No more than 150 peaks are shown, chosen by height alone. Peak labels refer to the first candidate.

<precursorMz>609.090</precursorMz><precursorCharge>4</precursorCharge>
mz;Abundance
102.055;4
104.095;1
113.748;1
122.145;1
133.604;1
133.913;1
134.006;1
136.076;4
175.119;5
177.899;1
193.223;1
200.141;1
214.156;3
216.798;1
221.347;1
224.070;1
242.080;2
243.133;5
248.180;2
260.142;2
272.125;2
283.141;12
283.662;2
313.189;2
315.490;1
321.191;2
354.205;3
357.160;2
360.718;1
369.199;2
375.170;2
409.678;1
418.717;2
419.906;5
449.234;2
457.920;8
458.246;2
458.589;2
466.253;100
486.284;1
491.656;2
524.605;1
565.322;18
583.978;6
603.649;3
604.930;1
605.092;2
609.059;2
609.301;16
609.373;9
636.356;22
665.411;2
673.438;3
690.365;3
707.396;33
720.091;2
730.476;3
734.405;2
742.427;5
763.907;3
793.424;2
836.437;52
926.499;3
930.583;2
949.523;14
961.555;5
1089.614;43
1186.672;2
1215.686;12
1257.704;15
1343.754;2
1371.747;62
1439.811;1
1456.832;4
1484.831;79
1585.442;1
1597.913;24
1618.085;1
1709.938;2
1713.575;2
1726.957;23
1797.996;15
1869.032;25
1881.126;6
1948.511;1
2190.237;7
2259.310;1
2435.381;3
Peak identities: E immonium = 102.055, y1+ = 175.119, int LE = 243.133, int EAA = 272.125, int PAN = 283.141, y7++ = 354.205, y3+ = 369.199, y4+ = 466.253, y5+ = 565.322, y6+ = 636.356, y7-NH3+ = 690.365, y7+ = 707.396, b9-NH3++ = 734.405, y8+ = 836.437, b13-NH3++ = 926.499, y9+ = 949.523, b4+ = 961.555, b5+ = 1089.614, b6+ = 1186.672, b7+ = 1257.704, a8+ = 1343.754, b8+ = 1371.747, a9+ = 1456.832, b9+ = 1484.831, b10+ = 1597.913, b11-NH3+ = 1709.938, b11+ = 1726.957, b12+ = 1797.996, b13+ = 1869.032
Potential peptides: {"(tmt)-EMNK(tmt)QPANILEAAVPGHR": "high"}
Calculated mass: 2432.3364 Da | Backbone bonds with an ion: 13 of 17

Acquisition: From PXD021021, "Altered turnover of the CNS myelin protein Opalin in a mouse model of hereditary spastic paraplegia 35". Species: Mus musculus. Enzyme used for proteolysis: trypsin. Data acquired on LTQ Orbitrap Velos. Processing: isotope clusters collapsed and converted to charge 1; other peaks left as measured.